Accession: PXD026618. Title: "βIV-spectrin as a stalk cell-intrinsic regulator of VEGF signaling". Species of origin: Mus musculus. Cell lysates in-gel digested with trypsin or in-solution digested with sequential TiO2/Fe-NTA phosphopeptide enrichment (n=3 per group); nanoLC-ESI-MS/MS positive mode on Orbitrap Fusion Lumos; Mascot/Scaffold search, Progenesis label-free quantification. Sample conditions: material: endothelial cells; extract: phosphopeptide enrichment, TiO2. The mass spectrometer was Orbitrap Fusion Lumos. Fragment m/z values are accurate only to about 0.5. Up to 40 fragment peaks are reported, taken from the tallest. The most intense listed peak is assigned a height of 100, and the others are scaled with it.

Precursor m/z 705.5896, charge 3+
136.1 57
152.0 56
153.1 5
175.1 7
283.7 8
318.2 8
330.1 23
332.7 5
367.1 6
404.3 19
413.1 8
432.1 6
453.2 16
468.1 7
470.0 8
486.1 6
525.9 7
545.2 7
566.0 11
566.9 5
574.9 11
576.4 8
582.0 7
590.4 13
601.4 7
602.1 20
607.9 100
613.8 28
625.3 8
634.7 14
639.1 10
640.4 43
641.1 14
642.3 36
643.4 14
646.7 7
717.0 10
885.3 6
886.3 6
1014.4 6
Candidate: unknown
Neutral mass: 2113.747 Da